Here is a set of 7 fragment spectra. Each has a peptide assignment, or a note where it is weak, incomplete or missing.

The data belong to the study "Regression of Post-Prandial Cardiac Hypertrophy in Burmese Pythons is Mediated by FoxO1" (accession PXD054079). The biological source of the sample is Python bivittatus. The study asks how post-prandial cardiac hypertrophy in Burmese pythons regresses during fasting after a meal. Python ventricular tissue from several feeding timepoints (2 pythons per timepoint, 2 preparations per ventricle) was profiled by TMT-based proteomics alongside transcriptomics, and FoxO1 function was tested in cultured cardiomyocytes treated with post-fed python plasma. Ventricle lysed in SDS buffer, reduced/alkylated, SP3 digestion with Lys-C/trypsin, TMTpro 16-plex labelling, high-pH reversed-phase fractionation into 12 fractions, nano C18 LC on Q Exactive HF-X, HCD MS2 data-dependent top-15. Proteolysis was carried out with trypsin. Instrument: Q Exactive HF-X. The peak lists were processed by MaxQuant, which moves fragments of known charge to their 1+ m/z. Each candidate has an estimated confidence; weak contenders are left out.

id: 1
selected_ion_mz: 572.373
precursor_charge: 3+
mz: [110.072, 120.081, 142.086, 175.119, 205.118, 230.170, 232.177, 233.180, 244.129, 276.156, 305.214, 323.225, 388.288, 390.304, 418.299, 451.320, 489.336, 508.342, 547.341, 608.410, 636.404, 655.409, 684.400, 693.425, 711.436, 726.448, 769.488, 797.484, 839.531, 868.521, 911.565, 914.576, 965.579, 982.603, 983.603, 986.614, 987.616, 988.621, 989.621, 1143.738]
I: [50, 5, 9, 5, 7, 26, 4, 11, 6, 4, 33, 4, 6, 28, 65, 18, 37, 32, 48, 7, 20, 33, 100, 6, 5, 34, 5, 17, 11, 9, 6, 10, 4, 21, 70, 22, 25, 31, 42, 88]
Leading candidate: (tmtpro)-IPGK(tmtpro)PYK(tmtpro)
Probability: 0.65
Neutral mass: 1714.097 Da
Annotation: 305.214 (cleaved tag); 390.304 (a1); 418.299 (b1); 451.320 (y1); 693.425 (y3-H2O); 711.436 (y3); 1143.738 (y4)

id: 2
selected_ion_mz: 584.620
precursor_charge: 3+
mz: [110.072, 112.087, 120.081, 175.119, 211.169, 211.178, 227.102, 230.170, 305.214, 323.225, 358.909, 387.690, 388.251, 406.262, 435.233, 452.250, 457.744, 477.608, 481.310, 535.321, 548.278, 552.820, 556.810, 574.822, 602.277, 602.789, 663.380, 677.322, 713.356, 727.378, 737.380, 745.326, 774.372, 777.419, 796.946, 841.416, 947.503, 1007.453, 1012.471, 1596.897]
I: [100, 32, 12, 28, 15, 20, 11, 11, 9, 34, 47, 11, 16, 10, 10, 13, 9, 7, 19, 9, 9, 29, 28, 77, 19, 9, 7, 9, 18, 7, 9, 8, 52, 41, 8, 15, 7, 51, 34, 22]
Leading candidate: no peptide assigned
Neutral mass: 1750.838 Da

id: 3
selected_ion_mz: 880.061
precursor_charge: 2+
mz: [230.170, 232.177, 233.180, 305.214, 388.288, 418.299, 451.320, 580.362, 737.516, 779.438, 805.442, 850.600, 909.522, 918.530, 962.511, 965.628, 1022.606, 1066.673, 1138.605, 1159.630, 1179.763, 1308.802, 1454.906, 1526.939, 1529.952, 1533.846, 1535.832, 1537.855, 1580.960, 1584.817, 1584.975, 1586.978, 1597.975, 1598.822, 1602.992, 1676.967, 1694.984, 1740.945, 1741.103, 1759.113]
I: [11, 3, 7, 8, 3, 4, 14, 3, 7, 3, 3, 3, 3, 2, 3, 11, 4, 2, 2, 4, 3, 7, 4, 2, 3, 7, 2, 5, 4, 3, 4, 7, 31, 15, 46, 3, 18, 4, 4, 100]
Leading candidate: (tmtpro)-K(tmtpro)LDTLEK(tmtpro)
Probability: 0.85
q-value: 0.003
Organism: Python bivittatus
Neutral mass: 1758.107 Da
Annotation: 305.214 (cleaved tag); 451.320 (y1); 580.362 (y2); 737.516 (b1); 850.600 (b2); 909.522 (y5); 965.628 (b3); 1022.606 (y6); 1066.673 (b4); 1179.763 (b5); 1308.802 (b6); 1759.113 (prec)

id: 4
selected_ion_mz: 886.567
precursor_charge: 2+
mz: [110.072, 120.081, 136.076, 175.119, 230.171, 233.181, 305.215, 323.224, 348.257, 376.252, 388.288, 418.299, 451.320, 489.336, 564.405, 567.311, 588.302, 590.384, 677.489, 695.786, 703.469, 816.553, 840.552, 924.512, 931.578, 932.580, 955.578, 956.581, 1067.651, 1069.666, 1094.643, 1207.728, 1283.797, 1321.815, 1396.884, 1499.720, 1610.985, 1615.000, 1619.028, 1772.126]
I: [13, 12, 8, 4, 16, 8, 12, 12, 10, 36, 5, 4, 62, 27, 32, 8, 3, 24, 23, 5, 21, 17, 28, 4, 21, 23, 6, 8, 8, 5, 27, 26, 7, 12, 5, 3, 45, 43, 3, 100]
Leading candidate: no reliable match
Neutral mass: 1771.119 Da

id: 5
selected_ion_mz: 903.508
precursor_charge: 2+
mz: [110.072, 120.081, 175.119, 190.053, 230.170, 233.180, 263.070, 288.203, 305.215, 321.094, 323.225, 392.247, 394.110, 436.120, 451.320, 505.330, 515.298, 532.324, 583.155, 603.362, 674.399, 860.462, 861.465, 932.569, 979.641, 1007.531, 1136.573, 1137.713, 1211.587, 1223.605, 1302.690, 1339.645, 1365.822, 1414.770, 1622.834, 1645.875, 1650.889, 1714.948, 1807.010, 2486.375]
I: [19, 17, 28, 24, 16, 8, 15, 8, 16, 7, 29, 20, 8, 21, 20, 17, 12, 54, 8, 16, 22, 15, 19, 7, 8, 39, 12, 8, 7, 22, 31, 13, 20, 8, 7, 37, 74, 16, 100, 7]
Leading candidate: unknown
Neutral mass: 1805.001 Da

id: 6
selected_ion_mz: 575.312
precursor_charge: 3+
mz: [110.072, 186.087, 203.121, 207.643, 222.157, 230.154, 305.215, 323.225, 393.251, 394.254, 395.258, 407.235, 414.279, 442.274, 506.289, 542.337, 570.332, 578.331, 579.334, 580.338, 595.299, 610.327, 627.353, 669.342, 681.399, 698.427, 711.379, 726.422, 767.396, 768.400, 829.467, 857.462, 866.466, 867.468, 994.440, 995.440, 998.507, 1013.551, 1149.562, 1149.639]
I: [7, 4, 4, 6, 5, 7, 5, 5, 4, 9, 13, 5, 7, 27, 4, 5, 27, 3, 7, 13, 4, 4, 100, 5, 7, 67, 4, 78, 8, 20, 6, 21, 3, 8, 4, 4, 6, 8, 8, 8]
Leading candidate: not identified
Neutral mass: 1722.914 Da

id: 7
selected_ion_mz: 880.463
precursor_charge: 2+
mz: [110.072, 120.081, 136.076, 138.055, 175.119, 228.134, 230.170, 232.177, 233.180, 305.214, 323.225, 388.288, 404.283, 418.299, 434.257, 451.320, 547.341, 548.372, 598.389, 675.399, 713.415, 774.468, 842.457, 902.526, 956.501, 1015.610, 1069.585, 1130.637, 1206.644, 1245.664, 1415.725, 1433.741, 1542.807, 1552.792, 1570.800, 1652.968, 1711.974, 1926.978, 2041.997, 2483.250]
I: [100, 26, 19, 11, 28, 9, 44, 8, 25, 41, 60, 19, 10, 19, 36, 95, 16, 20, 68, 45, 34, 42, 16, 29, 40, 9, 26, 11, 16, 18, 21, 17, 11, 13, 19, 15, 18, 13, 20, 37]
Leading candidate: no peptide assigned
Neutral mass: 1758.911 Da